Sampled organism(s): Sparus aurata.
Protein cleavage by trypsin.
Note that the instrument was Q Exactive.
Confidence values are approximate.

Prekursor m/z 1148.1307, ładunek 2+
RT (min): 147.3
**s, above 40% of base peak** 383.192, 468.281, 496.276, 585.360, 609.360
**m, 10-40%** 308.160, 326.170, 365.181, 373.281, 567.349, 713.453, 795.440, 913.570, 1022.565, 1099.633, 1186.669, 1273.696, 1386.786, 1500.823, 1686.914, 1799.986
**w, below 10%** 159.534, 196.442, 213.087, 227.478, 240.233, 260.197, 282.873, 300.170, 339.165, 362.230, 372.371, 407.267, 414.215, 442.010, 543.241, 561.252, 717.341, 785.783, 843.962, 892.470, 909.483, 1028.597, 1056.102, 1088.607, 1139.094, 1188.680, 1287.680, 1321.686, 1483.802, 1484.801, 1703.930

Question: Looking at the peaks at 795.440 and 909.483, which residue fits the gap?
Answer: The gap equals 114.043 and corresponds to asparagine (N), which has a residue mass of 114.043.

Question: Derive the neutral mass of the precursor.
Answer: Take the m/z, subtract 1.00728, multiply what remains by 2, and you get 2294.247 Da.

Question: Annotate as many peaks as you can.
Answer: y2+ = 260.197, y3+ = 373.281, y5+ = 585.360, y6+ = 713.453, y8+ = 913.570, y9+ = 1028.597, y10+ = 1099.633, y11+ = 1186.669, y12+ = 1273.696, y13+ = 1386.786, y14+ = 1500.823, y15+ = 1686.914, y15++ = 843.962, y16+ = 1799.986, b3+ = 326.170, b4+ = 383.192, b5+ = 496.276, b6+ = 609.360, b7+ = 795.440, b8+ = 909.483, b9+ = 1022.565, y5-H2O+ = 567.349, y14-NH3+ = 1483.802, b3-H2O+ = 308.160, b4-H2O+ = 365.181, a5+ = 468.281, internal PD = 213.087, internal LW = 300.170, internal LWN = 414.215, y14-NH3+ M+1 = 1484.801

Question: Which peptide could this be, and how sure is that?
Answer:
1. [-17.0265]-QLTGLLWNLSSADSLKPDLLK | 99%